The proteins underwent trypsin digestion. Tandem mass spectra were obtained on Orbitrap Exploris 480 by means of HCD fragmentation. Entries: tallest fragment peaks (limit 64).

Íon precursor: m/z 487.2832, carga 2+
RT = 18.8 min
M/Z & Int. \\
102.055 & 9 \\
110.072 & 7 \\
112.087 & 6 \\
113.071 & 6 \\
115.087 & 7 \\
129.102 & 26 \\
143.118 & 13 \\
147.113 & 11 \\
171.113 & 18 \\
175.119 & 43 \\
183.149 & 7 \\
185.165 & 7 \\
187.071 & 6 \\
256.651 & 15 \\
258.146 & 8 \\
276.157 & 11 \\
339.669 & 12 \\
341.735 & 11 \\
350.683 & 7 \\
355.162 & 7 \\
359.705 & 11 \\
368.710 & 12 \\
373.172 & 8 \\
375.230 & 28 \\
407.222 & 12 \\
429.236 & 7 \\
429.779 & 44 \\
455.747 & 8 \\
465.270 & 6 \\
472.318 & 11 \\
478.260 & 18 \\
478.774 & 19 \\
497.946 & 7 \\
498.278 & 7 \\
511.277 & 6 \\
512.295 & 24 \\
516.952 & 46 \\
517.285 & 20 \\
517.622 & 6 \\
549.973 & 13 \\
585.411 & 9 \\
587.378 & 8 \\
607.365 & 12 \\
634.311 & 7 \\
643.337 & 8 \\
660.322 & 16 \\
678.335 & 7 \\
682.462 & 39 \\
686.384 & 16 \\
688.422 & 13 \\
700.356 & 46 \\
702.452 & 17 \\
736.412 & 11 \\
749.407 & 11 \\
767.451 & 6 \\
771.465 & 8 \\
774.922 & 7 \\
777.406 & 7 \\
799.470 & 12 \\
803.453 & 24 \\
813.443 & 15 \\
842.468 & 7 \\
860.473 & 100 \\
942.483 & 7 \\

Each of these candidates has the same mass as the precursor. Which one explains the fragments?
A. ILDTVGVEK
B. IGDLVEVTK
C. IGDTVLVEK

IGDTVLVEK, labeled C. Matched b and y fragment ions: 4 for A, 5 for B and 8 for C.

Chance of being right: 99%
Annotation: y_1 (147.113); y_2 (276.157); y_3 (375.230); y_5 (587.378); y_6 (688.422); y_7 (803.453); y_8 (860.473); b_2 (171.113); y_1-H2O (129.102); y_8-H2O (842.468); a_2 (143.118); a_3 (258.146); precursor-NH3^2 (478.774); internal GDTV (373.172); internal DTVL (429.236); E immonium (102.055)
Further peaks fit a co-eluting peptide: EGLVGPRPAKEIGMHSLR [z=4] - y_1 (175.119); b_2 (187.071); y_4 (512.295); y_5 (643.337); y_6 (700.356); y_7 (813.443); y_8 (942.483)